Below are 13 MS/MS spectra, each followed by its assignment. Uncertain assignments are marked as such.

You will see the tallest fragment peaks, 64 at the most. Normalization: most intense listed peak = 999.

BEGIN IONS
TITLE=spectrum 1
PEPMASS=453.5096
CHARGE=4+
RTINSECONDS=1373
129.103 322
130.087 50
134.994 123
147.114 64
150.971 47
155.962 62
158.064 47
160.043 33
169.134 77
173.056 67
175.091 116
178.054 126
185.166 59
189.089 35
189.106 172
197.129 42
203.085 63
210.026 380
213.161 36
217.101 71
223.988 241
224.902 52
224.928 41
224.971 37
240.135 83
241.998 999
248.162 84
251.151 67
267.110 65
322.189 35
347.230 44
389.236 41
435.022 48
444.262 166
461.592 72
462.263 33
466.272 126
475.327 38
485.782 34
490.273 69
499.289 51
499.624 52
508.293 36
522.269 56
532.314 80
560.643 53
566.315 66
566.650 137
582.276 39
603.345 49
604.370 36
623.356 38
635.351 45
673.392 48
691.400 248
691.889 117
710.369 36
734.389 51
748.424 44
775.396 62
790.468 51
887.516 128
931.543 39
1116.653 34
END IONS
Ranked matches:
  LCVLHEKTPVSEKVTK [secure]
Chemical formula: C80H139N21O24S | Share of listed intensity explained: 38% | Backbone bonds with an ion: 13 of 15 | Organism: Bos taurus | Neutral mass: 1810.009 Da
Assignments:
ion	m/z
y1-H2O	129.103
y1-NH3	130.087
y1	147.114
a2	189.106
b2	217.101
y2	248.162
y3	347.230
y8++	444.262
y12+++	461.592
y4	475.327
y9-H2O++	485.782
y13+++	499.289
y13+++ isotope	499.624
int. LHEK	508.293
y14+++	532.314
b5	566.315
y15+++	566.650
y5	604.370
y11++	623.356
y6-H2O	673.392
y6	691.400
y12++	691.889
y13++	748.424
y7	790.468
y8	887.516

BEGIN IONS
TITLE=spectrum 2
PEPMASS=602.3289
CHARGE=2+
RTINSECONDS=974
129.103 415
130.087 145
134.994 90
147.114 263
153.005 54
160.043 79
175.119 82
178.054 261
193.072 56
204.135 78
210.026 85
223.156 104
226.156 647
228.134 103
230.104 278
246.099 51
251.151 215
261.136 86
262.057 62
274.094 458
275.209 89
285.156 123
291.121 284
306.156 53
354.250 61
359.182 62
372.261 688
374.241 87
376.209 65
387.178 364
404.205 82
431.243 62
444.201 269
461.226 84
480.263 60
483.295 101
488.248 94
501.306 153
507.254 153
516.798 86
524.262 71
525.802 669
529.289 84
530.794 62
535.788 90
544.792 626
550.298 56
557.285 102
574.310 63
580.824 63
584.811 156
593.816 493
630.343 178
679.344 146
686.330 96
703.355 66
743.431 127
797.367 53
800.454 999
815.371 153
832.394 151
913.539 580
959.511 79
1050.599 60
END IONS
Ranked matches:
  H[+15.9949]HLGLEEPKK [favoured]
Neutral mass: 1202.643 Da
Assignments:
ion	m/z
y1-H2O	129.103
y1-NH3	130.087
y1	147.114
int. HL-CO	223.156
int. PK	226.156
int. HL	251.151
y2	275.209
b2	291.121
y3-H2O	354.250
y3	372.261
a3	376.209
b3	404.205
b4	461.226
y4-H2O	483.295
y4	501.306
y9-H2O++	516.798
y9++	525.802
b5	574.310
p-NH3++	593.816
y5	630.343
b6	703.355
y6	743.431
y7	800.454
b7	832.394
y8	913.539
y9	1050.599

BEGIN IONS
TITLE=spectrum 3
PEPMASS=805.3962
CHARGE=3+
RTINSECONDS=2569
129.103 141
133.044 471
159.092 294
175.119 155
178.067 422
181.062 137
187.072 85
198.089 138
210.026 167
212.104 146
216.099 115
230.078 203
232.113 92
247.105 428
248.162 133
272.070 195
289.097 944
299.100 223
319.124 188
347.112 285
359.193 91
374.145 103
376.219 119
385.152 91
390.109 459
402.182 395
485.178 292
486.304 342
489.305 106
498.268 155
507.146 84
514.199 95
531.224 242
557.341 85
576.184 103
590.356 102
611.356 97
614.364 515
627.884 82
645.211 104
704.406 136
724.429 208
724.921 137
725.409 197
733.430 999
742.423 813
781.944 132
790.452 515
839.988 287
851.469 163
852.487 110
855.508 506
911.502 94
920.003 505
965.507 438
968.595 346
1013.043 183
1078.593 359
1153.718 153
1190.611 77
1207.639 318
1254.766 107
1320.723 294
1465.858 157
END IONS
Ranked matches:
  [+43.0058]-GEC[+57.0215]WC[+57.0215]VNPNTGKLIQGAPTIR [probable]
Chemical formula: C102H164N32O32S2 | Share of listed intensity explained: 54% | Backbone bonds with an ion: 15 of 20 | Organism: Homo sapiens | Neutral mass: 2413.167 Da
Assignments:
ion	m/z
Imm-C(cam)	133.044
Imm-W	159.092
y1	175.119
int. NT-H2O	198.089
int. NP	212.104
int. NT	216.099
b2	230.078
b3	390.109
y4	486.304
int. PNTGK	498.268
int. C[+57.0215]WC[+57.0215]	507.146
y5	557.341
b4	576.184
int. PNTGKL	611.356
y6	614.364
y12++	627.884
y14-H2O++	724.429
y14-NH3++	724.921
y14++	733.430
y7	742.423
y15-NH3++	781.944
y15++	790.452
y16++	839.988
y8	855.508
y17++	920.003
y9	968.595
y18++	1013.043
y11	1153.718
y12	1254.766
y14	1465.858

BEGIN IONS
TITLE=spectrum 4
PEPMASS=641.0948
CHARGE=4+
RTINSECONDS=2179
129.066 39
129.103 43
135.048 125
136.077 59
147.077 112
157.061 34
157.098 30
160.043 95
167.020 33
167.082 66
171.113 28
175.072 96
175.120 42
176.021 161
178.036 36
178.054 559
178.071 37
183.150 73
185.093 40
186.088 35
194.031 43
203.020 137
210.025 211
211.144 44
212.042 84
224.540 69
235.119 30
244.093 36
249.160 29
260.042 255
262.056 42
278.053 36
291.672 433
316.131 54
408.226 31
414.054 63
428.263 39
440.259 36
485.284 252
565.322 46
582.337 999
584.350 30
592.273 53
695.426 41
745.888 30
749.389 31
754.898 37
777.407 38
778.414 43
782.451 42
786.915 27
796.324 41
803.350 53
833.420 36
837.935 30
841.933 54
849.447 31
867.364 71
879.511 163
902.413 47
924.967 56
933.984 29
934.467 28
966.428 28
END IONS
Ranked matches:
  SSSGEAFHVGKTPIVGQPSIPGGPVR [probable]
Chemical formula: C113H181N33O35 | Share of listed intensity explained: 51% | Backbone bonds with an ion: 10 of 25 | Organism: Bos taurus | Neutral mass: 2560.350 Da
Assignments:
ion	m/z
int. VG-CO	129.103
a2	147.077
b2-H2O	157.061
int. VG	157.098
int. PS-H2O	167.082
b2	175.072
y1	175.120
int. PI-CO	183.150
int. PS	185.093
int. GQ	186.088
int. PI	211.144
b3-H2O	244.093
y6++	291.672
int. PGGPV	408.226
y4	428.263
y9++	440.259
y5	485.284
y6	582.337
y7	695.426
b15++	749.389
y8	782.451
b17-NH3++	833.420
b17++	841.933
y9	879.511
b9	902.413
b19-H2O++	924.967
b19++	933.984

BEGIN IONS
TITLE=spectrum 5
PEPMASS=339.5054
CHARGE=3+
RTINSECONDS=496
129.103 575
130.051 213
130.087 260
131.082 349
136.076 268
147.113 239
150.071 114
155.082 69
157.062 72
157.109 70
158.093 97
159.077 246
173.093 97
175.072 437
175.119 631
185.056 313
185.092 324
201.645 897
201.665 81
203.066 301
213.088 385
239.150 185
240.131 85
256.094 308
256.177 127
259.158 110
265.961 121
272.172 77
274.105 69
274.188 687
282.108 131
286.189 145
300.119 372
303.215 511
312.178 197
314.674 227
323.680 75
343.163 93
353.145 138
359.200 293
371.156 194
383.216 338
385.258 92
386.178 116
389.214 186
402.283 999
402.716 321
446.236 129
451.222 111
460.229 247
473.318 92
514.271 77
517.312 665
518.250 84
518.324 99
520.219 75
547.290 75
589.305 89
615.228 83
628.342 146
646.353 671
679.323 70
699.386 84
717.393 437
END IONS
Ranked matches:
  PDSAEDVRK [secure]
Chemical formula: C41H69N13O17 | Share of listed intensity explained: 71% | Backbone bonds with an ion: 8 of 8 | Neutral mass: 1015.494 Da
Assignments:
ion	m/z
y1-H2O	129.103
y1-NH3	130.087
int. SA-CO	131.082
y1	147.113
int. SA	159.077
int. DS-CO	175.072
int. DS-H2O	185.056
a2	185.092
y3++	201.645
int. DS	203.066
b2	213.088
int. DSA-H2O	256.094
int. VR	256.177
y4++	259.158
int. DSA	274.105
b3-H2O	282.108
y2-NH3	286.189
b3	300.119
y2	303.215
y5-H2O++	314.674
y5++	323.680
a4	343.163
b4-H2O	353.145
y6++	359.200
b4	371.156
y3-NH3	385.258
y3	402.283
y7++	402.716
y8-H2O++	451.222
y8++	460.229
y4	517.312
b6	615.228
y5-H2O	628.342
y5	646.353
y6-H2O	699.386
y6	717.393

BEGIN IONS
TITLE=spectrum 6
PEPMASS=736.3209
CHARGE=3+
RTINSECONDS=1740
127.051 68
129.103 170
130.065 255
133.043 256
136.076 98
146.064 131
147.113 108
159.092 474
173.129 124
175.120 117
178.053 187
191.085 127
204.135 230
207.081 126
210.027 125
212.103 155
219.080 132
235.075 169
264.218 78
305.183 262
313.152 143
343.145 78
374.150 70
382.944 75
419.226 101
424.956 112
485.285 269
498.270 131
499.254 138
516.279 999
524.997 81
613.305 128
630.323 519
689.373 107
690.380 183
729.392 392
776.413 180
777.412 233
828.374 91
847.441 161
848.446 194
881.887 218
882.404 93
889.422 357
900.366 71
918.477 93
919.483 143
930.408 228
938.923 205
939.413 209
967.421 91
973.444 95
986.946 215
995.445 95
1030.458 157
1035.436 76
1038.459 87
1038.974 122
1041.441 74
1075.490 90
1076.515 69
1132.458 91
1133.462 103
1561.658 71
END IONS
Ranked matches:
  M[+15.9949]SLN[-17.0265]GQRGEC[+57.0215]WC[+57.0215]VNPNTGK [favoured]
Neutral mass: 2205.941 Da
Assignments:
ion	m/z
y1-H2O	129.103
Imm-C(cam)	133.043
y1	147.113
Imm-W	159.092
y2	204.135
a2	207.081
int. NP	212.103
b2	235.075
y3	305.183
int. PNT	313.152
int. C[+57.0215]VN	374.150
y4	419.226
y5-H2O	498.270
y5-NH3	499.254
y5	516.279
y6	630.323
y7	729.392
y15++	881.887
y8	889.422
y16++	930.408
y17++	986.946
y18++	1030.458
b10	1132.458
b10 isotope	1133.462

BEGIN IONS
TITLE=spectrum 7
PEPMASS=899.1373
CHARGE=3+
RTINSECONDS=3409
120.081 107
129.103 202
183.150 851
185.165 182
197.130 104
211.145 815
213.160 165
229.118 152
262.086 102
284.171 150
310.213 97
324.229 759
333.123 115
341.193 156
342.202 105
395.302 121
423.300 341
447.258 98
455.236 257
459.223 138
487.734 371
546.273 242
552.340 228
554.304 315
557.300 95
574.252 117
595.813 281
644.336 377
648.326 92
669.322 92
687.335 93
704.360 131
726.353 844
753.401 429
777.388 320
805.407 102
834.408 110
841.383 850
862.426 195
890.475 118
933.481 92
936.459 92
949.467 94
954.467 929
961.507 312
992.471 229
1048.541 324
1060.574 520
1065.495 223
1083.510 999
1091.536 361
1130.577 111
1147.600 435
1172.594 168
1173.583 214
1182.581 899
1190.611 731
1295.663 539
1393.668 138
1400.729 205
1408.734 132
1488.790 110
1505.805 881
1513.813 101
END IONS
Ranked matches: no confident match
Neutral mass: 2694.390 Da

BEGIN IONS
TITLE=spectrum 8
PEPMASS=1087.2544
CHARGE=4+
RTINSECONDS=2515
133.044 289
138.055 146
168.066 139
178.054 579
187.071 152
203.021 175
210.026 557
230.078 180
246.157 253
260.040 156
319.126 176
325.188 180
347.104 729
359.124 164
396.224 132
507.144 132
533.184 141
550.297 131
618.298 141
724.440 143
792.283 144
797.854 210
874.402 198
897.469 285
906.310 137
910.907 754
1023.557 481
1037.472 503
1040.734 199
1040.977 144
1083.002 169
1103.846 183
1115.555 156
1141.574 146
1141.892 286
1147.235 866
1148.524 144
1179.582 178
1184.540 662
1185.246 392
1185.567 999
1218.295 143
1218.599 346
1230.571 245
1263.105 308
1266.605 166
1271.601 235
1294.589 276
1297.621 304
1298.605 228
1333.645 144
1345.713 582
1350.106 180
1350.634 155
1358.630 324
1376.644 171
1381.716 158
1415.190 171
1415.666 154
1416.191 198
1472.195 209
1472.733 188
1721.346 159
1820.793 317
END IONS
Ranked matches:
  GEC[+57.0215]WC[+57.0215]VNPNTGKLIQGAPTIRGDPEC[+57.0215]HLFYNEQQEAR with an M+1 precursor [outside chance]
  GEC[+57.0215]WC[+57.0215]VNPN[+0.9840]TGKLIQGAPTIRGDPEC[+57.0215]HLFYNEQQEAR [outside chance]
  GEC[+57.0215]WC[+57.0215]VN[+0.9840]PNTGKLIQGAPTIRGDPEC[+57.0215]HLFYNEQQEAR [outside chance]
  GEC[+57.0215]WC[+57.0215]VNPNTGKLIQ[+0.9840]GAPTIRGDPEC[+57.0215]HLFYNEQQEAR [outside chance]
Neutral mass: 4344.988 Da (M+1 peak)
Assignments under the best match:
ion	m/z
Imm-C(cam)	133.044
b2	187.071
y2	246.157
b3	347.104
b4	533.184
b6	792.283
y12++	797.854
y7	874.402
b7	906.310
y14++	910.907
y8	1037.472
y30+++	1147.235
y9	1184.540
y31+++	1185.246
y20++	1230.571
b23++	1263.105
y33+++	1271.601
y22++	1294.589
y10	1297.621
y34+++	1333.645
y23-NH3++	1350.106
y23++	1358.630
y24++	1415.190
y14	1820.793

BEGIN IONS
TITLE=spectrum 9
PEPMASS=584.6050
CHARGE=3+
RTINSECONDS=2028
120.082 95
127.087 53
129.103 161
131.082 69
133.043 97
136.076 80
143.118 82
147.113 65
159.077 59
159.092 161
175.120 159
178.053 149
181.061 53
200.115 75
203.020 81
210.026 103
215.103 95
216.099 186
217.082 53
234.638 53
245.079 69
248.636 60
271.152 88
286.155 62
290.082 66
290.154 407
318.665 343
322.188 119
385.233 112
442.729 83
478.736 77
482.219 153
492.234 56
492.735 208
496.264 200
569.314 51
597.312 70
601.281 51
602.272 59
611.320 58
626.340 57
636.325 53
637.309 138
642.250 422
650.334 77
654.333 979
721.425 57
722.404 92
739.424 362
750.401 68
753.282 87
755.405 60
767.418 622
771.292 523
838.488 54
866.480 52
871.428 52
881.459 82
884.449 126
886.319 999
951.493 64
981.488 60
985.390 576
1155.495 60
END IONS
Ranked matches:
  [+43.0058]-RAPQTGIVDEC[+57.0215]C[+57.0215]FR [probable]
Chemical formula: C71H114N24O24S2 | Share of listed intensity explained: 73% | Backbone bonds with an ion: 12 of 13 | Organism: Homo sapiens | Neutral mass: 1750.793 Da
Assignments:
ion	m/z
Imm-F	120.082
int. TG-CO	131.082
Imm-C(cam)	133.043
int. TG	159.077
y1	175.120
b1	200.115
int. VD	215.103
int. DE-CO	217.082
int. DE	245.079
b4++	248.636
b2	271.152
int. EC[+57.0215]	290.082
b5-H2O++	290.154
b6-H2O++	318.665
y2	322.188
y3	482.219
b4	496.264
a5	569.314
b5	597.312
a6	626.340
b6-H2O	636.325
b6-NH3	637.309
y4	642.250
b6	654.333
a7	739.424
y5-H2O	753.282
b7	767.418
y5	771.292
a8	838.488
b8	866.480
y6	886.319
y7	985.390
y9	1155.495

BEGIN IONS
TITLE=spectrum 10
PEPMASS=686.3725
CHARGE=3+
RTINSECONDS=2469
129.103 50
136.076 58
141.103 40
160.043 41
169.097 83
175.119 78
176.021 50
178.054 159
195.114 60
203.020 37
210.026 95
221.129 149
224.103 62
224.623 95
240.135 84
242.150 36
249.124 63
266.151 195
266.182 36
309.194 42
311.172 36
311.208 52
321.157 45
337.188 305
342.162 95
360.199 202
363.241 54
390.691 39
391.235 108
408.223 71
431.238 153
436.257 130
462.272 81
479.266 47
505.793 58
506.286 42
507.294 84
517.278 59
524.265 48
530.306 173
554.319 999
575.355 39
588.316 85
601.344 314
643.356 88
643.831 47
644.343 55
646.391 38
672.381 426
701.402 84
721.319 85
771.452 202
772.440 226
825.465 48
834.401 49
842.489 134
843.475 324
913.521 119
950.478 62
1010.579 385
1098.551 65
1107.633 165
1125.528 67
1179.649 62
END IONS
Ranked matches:
  LAAC[+57.0215]GP[+15.9949]PPVAPPAAVAAVAGGAR [outside chance]
  LAAC[+57.0215]GPP[+15.9949]PVAPPAAVAAVAGGAR [outside chance]
  LAAC[+57.0215]GPPP[+15.9949]VAPPAAVAAVAGGAR [outside chance]
Localization is not certain.
Neutral mass: 2056.096 Da
Assignments under the best match:
ion	m/z
int. AP-CO	141.103
int. AP	169.097
y1	175.119
int. PP	195.114
int. PAA	240.135
int. AAV	242.150
int. APP	266.151
int. APPA	337.188
y4	360.199
y5	431.238
int. PPAAV	436.257
int. PPVAP	462.272
y12++	505.793
int. PPAAVA	507.294
y6	530.306
y13++	554.319
y7	601.344
y8	672.381
y9	771.452
y10-NH3	825.465
y10	842.489
y11	913.521
b10	950.478
y12	1010.579
y13	1107.633

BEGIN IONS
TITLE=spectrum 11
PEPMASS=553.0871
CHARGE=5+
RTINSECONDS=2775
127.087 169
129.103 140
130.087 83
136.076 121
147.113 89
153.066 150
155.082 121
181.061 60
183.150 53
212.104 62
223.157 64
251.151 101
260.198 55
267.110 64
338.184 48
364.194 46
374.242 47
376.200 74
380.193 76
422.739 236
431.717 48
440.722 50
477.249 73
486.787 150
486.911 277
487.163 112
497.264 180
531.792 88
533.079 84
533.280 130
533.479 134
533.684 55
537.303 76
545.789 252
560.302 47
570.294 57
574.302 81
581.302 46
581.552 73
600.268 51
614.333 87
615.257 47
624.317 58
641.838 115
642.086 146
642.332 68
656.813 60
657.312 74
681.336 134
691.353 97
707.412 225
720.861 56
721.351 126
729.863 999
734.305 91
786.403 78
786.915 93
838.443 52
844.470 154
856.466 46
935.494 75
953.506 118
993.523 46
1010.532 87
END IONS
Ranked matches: unassigned
Neutral mass: 2760.399 Da

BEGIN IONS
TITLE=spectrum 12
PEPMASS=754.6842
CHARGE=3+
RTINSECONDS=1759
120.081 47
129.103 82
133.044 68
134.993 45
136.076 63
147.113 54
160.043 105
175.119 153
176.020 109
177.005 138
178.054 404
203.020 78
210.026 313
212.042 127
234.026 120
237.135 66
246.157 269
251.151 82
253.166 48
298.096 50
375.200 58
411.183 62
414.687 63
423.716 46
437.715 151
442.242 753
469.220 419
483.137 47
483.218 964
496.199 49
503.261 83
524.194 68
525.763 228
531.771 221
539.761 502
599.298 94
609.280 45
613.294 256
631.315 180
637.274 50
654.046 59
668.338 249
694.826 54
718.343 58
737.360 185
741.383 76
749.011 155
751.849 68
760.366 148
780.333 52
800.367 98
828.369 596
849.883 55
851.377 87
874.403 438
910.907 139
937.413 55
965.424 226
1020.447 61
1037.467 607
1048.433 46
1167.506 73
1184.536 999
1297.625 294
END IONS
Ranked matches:
  IRGDPEC[+57.0215]HLFYNEQQEAR [secure]
Chemical formula: C96H144N30O32S | Share of listed intensity explained: 68% | Backbone bonds with an ion: 13 of 17 | Organism: Homo sapiens | Neutral mass: 2261.031 Da
Assignments:
ion	m/z
Imm-F	120.081
Imm-C(cam)	133.044
Imm-Y	136.076
y1	175.119
y2	246.157
int. HL	251.151
b2-NH3	253.166
int. C[+57.0215]H	298.096
y3	375.200
int. C[+57.0215]HL	411.183
b7++	414.687
b4	442.242
b8++	483.218
y4	503.261
int. PEC[+57.0215]H	524.194
b9++	539.761
b10++	613.294
y5	631.315
int. PEC[+57.0215]HL	637.274
b6	668.338
b11++	694.826
p-NH3+++	749.011
b12++	751.849
y6	760.366
b7	828.369
y7	874.403
y14++	910.907
b8	965.424
y8-NH3	1020.447
y8	1037.467
y9-NH3	1167.506
y9	1184.536
y10	1297.625

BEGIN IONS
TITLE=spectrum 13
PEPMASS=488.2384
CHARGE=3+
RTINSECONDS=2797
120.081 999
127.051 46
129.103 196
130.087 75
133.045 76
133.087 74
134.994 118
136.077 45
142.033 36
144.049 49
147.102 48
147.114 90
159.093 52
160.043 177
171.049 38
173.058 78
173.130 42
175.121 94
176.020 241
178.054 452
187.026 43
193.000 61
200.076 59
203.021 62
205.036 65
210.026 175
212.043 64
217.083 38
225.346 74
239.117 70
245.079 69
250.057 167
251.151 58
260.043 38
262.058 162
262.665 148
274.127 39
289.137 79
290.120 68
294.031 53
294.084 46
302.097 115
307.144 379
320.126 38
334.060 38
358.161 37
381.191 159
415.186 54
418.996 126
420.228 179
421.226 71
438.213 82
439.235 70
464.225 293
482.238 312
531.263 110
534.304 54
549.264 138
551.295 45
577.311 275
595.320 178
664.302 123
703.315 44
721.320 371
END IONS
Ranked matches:
  [+43.0058]-SLHTLFGDELC[+57.0215]K [probable]
Chemical formula: C63H99N17O21S | Share of listed intensity explained: 58% | Backbone bonds with an ion: 9 of 11 | Organism: Bos taurus | Neutral mass: 1461.693 Da
Assignments:
ion	m/z
Imm-F	120.081
y1-H2O	129.103
y1-NH3	130.087
Imm-C(cam)	133.045
y1	147.114
int. GD	173.058
int. DE-CO	217.083
int. HT	239.117
int. DE	245.079
int. LH	251.151
y2-NH3	290.120
int. GDE	302.097
y2	307.144
int. FGD	320.126
int. DEL	358.161
b3	381.191
int. GDEL	415.186
y3	420.228
b4-H2O	464.225
b4	482.238
y4-H2O	531.263
y4	549.264
b5-H2O	577.311
b5	595.320
y5	664.302
y6-H2O	703.315
y6	721.320

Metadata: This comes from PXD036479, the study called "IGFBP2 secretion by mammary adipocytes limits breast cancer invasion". Organism(s): Homo sapiens. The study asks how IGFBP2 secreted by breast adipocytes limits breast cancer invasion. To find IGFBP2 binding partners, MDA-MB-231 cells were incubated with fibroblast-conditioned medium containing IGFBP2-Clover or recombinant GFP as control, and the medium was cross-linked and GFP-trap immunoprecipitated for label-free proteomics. The sample: material: conditioned medium; extract: GFP-trap immunoprecipitation after DTBP cross-linking. Protease: trypsin. Note that the data were acquired on Q Exactive HF with HCD fragmentation.